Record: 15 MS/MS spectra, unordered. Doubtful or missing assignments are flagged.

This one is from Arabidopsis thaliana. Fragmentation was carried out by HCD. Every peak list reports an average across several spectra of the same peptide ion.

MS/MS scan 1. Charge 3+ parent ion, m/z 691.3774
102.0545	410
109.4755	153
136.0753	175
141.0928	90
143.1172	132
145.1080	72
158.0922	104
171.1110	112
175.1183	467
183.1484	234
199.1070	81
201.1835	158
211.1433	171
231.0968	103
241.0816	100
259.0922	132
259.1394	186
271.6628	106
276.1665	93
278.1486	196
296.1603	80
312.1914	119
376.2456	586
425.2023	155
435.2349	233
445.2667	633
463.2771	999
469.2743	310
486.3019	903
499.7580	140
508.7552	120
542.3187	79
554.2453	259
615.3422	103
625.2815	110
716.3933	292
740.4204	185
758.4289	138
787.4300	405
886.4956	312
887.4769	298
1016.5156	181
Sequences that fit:
1. [iTRAQ8plex]-ASPPTEEAVVATEPLTR [0.99]
Cleavages seen: 12 of 16 | Species: Arabidopsis thaliana
Interpreted peaks:
mz,ion
102.0545,Imm-E
143.1172,int(AV-CO)
158.0922,y1-NH3
171.1110,int(AV)
175.1183,y1
183.1484,int(PL-CO)
199.1070,int(PT)
211.1433,int(PL)
231.0968,int(TE)
241.0816,int(EE-H2O)
259.0922,int(EE)
259.1394,y2-NH3
276.1665,y2
278.1486,int(PPT-H2O)
296.1603,int(PPT)
312.1914,int(PLT)
376.2456,b1
425.2023,int(PPTE)
435.2349,y8-NH3(2+)
445.2667,b2-H2O
463.2771,b2
469.2743,y4-NH3
486.3019,y4
542.3187,b3-H2O
554.2453,int(PPTEE)
615.3422,y5
625.2815,int(PPTEEA)
716.3933,y6
740.4204,b5-H2O
758.4289,b5
787.4300,y7
886.4956,y8
887.4769,b6
1016.5156,b7

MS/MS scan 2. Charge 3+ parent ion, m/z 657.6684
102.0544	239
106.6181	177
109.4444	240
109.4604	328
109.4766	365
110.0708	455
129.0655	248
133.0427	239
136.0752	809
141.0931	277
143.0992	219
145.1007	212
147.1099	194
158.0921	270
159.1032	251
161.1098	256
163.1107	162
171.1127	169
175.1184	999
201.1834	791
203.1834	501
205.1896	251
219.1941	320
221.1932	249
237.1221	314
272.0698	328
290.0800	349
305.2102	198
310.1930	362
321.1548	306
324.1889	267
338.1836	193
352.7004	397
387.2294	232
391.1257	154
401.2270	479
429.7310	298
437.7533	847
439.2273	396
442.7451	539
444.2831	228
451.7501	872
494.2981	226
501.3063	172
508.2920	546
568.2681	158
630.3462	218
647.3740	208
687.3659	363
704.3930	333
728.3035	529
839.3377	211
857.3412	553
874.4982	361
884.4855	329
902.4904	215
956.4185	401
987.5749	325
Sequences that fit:
1. [iTRAQ8plex]-RGEGPTLVEC[Carbamidomethyl]ETYR [0.99]
Cleavages seen: 11 of 13 | Species: Arabidopsis thaliana
Interpreted peaks:
mz,ion
102.0544,Imm-E
133.0427,Imm-C(cam)
136.0752,Imm-Y
158.0921,y1-NH3
175.1184,y1
272.0698,int(EC[Carbamidomethyl]-H2O)
290.0800,int(EC[Carbamidomethyl])
305.2102,whole tag
321.1548,y2-NH3
324.1889,b3(2+)
338.1836,y2
352.7004,b4(2+)
391.1257,int(C[Carbamidomethyl]ET)
401.2270,b5(2+)
439.2273,y3
442.7451,b6-H2O(2+)
451.7501,b6(2+)
501.3063,b2-NH3
508.2920,b7(2+)
568.2681,y4
630.3462,b3-NH3
647.3740,b3
687.3659,b4-NH3
704.3930,b4
728.3035,y5
839.3377,y6-H2O
857.3412,y6
874.4982,a6
884.4855,b6-H2O
902.4904,b6

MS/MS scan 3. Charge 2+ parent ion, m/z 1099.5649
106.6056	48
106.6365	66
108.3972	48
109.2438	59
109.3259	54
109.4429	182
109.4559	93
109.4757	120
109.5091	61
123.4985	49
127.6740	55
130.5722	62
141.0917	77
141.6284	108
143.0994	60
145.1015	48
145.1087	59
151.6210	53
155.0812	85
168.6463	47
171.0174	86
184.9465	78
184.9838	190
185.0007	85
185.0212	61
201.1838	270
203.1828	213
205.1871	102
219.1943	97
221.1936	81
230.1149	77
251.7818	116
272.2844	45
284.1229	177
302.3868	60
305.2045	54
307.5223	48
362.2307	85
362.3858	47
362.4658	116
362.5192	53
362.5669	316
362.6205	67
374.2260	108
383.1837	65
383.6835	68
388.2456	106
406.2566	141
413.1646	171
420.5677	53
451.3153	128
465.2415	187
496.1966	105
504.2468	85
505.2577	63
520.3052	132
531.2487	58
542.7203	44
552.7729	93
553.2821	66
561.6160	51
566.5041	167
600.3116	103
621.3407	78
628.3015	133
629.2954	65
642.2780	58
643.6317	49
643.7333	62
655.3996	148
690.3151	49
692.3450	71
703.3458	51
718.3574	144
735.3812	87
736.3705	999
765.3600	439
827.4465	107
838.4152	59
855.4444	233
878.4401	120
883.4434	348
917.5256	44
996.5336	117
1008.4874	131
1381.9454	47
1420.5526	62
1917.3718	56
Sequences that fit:
1. [iTRAQ8plex]-TNTDFLPYN[Deamidated]GDGFK[iTRAQ8plex] [0.99]
Cleavages seen: 10 of 13 | Species: Arabidopsis thaliana
Interpreted peaks:
mz,ion
406.2566,b1
451.3153,y1
520.3052,b2
553.2821,y7(2+)
621.3407,b3
655.3996,y3
718.3574,b4-H2O
736.3705,b4
827.4465,y5
855.4444,a5
883.4434,b5
996.5336,b6

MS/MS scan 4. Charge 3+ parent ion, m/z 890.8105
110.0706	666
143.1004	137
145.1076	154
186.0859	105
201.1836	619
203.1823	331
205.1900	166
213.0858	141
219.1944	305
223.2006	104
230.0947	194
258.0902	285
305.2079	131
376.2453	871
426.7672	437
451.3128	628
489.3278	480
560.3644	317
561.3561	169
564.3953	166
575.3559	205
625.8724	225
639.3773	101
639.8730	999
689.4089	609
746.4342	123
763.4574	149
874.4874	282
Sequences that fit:
1. [iTRAQ8plex]-AIAEGQPDPC[Carbamidomethyl]PLHTEWLK[iTRAQ8plex] [0.90]
Cleavages seen: 7 of 17
Interpreted peaks:
mz,ion
110.0706,Imm-H
186.0859,int(GQ)
213.0858,int(PD)
230.0947,int(PC[Carbamidomethyl]-CO)
258.0902,int(PC[Carbamidomethyl])
305.2079,whole tag
376.2453,b1
451.3128,y1
489.3278,b2
560.3644,b3
564.3953,y2
689.4089,b4
874.4874,b6

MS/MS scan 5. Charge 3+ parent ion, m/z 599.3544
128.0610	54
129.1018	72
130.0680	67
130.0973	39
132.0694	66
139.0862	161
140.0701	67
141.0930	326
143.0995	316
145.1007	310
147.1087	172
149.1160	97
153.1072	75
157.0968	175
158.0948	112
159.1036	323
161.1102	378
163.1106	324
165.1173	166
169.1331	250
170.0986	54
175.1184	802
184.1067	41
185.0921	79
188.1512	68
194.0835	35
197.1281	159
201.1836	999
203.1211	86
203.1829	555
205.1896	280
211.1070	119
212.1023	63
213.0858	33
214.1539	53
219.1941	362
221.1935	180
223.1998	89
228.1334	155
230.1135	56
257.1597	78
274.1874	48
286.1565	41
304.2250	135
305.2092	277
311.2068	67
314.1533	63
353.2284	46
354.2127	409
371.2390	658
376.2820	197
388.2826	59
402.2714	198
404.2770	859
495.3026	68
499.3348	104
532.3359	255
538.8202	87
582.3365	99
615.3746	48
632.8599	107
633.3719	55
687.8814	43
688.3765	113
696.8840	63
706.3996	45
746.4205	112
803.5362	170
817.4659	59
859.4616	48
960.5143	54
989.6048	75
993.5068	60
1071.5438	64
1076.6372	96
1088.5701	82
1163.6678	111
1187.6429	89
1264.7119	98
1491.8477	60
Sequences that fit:
1. [iTRAQ8plex]-VQTSSGEK[iTRAQ8plex]PVR [0.99]
Cleavages seen: 9 of 10 | Species: Arabidopsis thaliana
Interpreted peaks:
mz,ion
158.0948,y1-NH3
175.1184,y1
257.1597,y2-NH3
274.1874,y2
305.2092,whole tag
353.2284,y3-H2O
354.2127,y3-NH3
371.2390,y3
376.2820,a1
402.2714,y4(2+)
404.2770,b1
495.3026,y6(2+)
532.3359,b2
538.8202,y7(2+)
582.3365,y8(2+)
615.3746,b3-H2O
632.8599,y9(2+)
633.3719,y9(2+)+i
687.8814,y10-H2O(2+)
688.3765,y10-NH3(2+)
696.8840,y10(2+)
706.3996,int(SGEK[iTRAQ8plex])
803.5362,y4
989.6048,y6
993.5068,b7
1076.6372,y7
1163.6678,y8
1264.7119,y9

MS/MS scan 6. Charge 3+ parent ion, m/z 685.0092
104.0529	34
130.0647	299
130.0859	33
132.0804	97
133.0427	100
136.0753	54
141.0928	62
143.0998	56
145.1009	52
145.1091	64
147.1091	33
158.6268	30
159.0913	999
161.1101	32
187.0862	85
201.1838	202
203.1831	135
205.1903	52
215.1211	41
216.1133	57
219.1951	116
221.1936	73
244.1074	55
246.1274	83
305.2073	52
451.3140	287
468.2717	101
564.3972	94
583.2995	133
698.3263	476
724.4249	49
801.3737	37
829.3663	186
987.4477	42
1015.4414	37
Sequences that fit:
1. [iTRAQ8plex]-YDDMWAGWC[Carbamidomethyl]IK[iTRAQ8plex] [0.99]
Cleavages seen: 8 of 10
Interpreted peaks:
mz,ion
104.0529,Imm-M
133.0427,Imm-C(cam)
136.0753,Imm-Y
159.0913,Imm-W
216.1133,int(GW-CO)
244.1074,int(GW)
305.2073,whole tag
451.3140,y1
468.2717,b1
564.3972,y2
583.2995,b2
698.3263,b3
724.4249,y3
801.3737,a4
829.3663,b4
987.4477,a5
1015.4414,b5

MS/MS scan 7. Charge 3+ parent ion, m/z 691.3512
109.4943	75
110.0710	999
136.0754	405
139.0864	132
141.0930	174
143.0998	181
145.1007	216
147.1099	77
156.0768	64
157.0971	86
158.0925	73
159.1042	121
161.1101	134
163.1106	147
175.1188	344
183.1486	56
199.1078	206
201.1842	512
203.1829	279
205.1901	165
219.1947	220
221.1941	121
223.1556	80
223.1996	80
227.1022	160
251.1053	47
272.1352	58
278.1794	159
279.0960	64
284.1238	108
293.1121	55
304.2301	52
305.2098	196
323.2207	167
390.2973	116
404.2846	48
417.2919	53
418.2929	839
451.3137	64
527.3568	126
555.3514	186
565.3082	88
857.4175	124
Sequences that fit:
1. [iTRAQ8plex]-IHVPEGYDYELYNR [0.90]
Cleavages seen: 5 of 13 | Species: Arabidopsis thaliana
Interpreted peaks:
mz,ion
110.0710,Imm-H
136.0754,Imm-Y
158.0925,y1-NH3
175.1188,y1
199.1078,int(PE-CO)
227.1022,int(PE)
251.1053,int(YD-CO)
272.1352,y2-NH3
278.1794,b2(2+)
279.0960,int(YD)
284.1238,int(PEG)
293.1121,int(YE)
305.2098,whole tag
390.2973,a1
418.2929,b1
527.3568,a2
555.3514,b2
565.3082,y4
857.4175,y6

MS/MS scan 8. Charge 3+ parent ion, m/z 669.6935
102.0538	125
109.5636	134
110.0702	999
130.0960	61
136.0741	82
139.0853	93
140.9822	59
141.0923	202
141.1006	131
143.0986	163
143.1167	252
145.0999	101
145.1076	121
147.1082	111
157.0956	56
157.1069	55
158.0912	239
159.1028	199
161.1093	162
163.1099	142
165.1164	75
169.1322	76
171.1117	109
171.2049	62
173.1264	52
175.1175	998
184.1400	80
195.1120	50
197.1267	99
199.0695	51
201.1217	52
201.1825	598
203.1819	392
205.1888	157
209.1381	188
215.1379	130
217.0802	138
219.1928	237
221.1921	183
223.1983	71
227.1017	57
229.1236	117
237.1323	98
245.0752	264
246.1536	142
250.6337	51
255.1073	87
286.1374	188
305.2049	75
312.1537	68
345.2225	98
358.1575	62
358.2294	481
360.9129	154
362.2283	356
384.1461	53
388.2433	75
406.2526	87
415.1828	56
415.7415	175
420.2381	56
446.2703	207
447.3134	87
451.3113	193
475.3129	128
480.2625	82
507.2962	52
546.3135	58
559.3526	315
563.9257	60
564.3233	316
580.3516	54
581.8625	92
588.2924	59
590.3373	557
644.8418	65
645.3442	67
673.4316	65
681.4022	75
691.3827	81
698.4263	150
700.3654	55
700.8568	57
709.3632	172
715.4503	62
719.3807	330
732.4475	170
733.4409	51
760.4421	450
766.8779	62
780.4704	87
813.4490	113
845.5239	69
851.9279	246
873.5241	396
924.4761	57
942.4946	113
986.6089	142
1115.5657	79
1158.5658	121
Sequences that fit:
1. [iTRAQ8plex]-GLDELSEEDRLTVAR [0.99]
Cleavages seen: 13 of 14 | Species: Arabidopsis thaliana
Interpreted peaks:
mz,ion
102.0538,Imm-E
157.1069,y1-H2O
158.0912,y1-NH3
175.1175,y1
229.1236,y2-NH3
246.1536,y2
305.2049,whole tag
345.2225,y3
358.1575,int(LDE)
358.2294,y6(2+)
362.2283,b1
415.7415,y7(2+)
446.2703,y4
447.3134,a2
475.3129,b2
480.2625,y8(2+)
559.3526,y5
588.2924,y10(2+)
590.3373,b3
644.8418,y11(2+)
645.3442,y11(2+)+i
691.3827,a4
698.4263,y6-NH3
700.3654,y12-H2O(2+)
700.8568,y12-NH3(2+)
709.3632,y12(2+)
715.4503,y6
719.3807,b4
766.8779,y13(2+)
813.4490,y7-NH3
942.4946,y8-NH3
1158.5658,y10-NH3

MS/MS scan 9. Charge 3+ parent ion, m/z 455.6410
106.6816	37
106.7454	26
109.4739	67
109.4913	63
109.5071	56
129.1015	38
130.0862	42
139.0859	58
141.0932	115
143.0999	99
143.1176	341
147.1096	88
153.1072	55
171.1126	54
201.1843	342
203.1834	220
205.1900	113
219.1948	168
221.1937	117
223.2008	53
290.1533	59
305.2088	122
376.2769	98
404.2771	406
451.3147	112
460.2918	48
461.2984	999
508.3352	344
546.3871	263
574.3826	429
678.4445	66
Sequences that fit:
1. [iTRAQ8plex]-VGLIGLGK[iTRAQ8plex] [0.99]
Cleavages seen: 6 of 7
Interpreted peaks:
mz,ion
143.1176,int(GL-CO)
171.1126,int(GL)
305.2088,whole tag
404.2771,b1
451.3147,y1
461.2984,b2
508.3352,y2
546.3871,a3
574.3826,b3
678.4445,y4

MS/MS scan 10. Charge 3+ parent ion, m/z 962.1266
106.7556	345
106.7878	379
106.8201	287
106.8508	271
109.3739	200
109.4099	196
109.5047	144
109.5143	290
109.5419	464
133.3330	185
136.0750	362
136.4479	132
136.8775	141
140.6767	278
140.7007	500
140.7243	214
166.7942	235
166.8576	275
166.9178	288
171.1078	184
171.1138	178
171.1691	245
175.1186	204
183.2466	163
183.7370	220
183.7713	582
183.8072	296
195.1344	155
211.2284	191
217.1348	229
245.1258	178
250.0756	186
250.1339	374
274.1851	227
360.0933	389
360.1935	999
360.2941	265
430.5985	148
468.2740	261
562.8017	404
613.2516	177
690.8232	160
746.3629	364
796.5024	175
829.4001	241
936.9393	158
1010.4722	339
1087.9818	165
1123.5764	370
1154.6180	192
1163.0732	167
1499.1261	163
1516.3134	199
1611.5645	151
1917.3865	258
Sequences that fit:
1. [iTRAQ8plex]-YYDTYLPFVLEAC[Carbamidomethyl]NDESPEVR [0.90]
Cleavages seen: 5 of 20
Interpreted peaks:
mz,ion
136.0750,Imm-Y
175.1186,y1
274.1851,y2
468.2740,b1
746.3629,b3
829.4001,b4-H2O
1010.4722,b5

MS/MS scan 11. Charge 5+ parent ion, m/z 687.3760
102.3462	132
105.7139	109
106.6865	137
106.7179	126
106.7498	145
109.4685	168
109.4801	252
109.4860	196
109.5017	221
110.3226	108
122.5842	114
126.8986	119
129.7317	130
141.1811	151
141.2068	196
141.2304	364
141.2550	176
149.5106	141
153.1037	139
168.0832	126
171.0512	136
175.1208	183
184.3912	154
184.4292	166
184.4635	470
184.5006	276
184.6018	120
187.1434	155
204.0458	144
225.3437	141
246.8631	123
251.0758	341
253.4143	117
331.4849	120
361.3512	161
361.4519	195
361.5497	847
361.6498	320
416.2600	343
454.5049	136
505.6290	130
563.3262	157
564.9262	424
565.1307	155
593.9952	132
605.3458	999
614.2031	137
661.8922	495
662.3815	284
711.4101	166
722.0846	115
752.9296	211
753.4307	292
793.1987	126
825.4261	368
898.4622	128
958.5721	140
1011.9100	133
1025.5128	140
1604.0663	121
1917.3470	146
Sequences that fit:
1. [iTRAQ8plex]-IK[iTRAQ8plex]DEDIVTLVDQFPGQ[Deamidated]SIDFFGALR [0.45]
2. [iTRAQ8plex]-IK[iTRAQ8plex]DEDIVTLVDQ[Deamidated]FPGQSIDFFGALR [0.40]
The doubt is over which residue is modified.
Species: Arabidopsis thaliana
Interpreted peaks under the best match:
mz,ion
175.1208,y1
416.2600,y4
563.3262,y5
605.3458,b5(2+)
661.8922,b6(2+)
711.4101,b7(2+)
752.9296,b8-H2O(2+)
753.4307,b8-NH3(2+)
825.4261,y7
1025.5128,y9

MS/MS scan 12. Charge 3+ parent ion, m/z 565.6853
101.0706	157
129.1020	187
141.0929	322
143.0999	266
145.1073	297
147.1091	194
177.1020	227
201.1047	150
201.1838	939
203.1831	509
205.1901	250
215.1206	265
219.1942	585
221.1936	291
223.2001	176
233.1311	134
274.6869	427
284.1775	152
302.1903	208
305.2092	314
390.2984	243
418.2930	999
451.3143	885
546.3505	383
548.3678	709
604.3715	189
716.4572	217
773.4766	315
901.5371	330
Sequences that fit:
1. [iTRAQ8plex]-IQGIGAGFVPK[iTRAQ8plex] [0.99]
Cleavages seen: 7 of 10 | Species: Arabidopsis thaliana
Interpreted peaks:
mz,ion
101.0706,Imm-Q
274.6869,y2(2+)
305.2092,whole tag
390.2984,a1
418.2930,b1
451.3143,y1
546.3505,b2
548.3678,y2
716.4572,b4
773.4766,b5
901.5371,b7

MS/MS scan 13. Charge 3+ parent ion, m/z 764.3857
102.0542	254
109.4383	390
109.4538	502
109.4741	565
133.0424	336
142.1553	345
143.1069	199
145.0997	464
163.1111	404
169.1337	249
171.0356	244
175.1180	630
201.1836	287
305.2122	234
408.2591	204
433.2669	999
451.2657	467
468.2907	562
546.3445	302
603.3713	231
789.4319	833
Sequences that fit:
1. [iTRAQ8plex]-QLGADVEC[Carbamidomethyl]TLGTNC[Carbamidomethyl]PPVR [0.90]
Cleavages seen: 6 of 17 | Species: Arabidopsis thaliana
Interpreted peaks:
mz,ion
102.0542,Imm-E
133.0424,Imm-C(cam)
175.1180,y1
305.2122,whole tag
433.2669,b1
451.2657,y4-NH3
468.2907,y4
546.3445,b2
603.3713,b3
789.4319,b5

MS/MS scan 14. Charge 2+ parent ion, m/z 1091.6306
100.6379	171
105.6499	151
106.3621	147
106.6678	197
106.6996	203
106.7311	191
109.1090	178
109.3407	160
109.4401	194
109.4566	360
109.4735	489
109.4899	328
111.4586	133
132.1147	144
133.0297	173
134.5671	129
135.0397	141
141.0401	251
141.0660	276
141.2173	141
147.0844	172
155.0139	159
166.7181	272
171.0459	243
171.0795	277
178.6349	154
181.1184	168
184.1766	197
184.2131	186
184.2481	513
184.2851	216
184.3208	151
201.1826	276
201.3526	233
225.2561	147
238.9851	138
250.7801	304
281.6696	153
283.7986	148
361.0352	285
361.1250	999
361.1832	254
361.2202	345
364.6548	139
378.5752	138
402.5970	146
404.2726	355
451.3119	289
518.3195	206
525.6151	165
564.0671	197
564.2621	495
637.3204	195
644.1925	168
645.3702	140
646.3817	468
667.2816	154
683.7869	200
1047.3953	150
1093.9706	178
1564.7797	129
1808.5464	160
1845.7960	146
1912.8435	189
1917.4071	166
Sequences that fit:
1. [iTRAQ8plex]-VNQIGSVTESIEAVK[iTRAQ8plex] [0.90]
Cleavages seen: 4 of 14 | Species: Arabidopsis thaliana
Interpreted peaks:
mz,ion
404.2726,b1
451.3119,y1
518.3195,b2
646.3817,b3

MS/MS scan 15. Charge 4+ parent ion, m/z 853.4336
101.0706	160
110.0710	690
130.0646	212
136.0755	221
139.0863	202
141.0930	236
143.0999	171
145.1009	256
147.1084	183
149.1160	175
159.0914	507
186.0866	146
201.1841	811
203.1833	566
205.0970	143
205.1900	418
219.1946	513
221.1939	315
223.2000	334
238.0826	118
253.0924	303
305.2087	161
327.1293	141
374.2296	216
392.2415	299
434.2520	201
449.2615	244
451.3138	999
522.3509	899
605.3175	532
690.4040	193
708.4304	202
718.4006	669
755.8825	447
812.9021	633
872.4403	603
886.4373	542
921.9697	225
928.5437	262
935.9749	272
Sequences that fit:
1. [iTRAQ8plex]-SGPYGQTFRPDNFVFGQSGAGNNWAK[iTRAQ8plex] [0.90]
Cleavages seen: 9 of 25
Interpreted peaks:
mz,ion
101.0706,Imm-Q
136.0755,Imm-Y
159.0914,Imm-W
186.0866,int(GAG)
305.2087,whole tag
327.1293,int(PDN)
392.2415,b1
449.2615,b2
451.3138,y1
522.3509,y2
708.4304,y3
755.8825,b11(2+)
812.9021,b12(2+)
886.4373,b13(2+)
935.9749,b14(2+)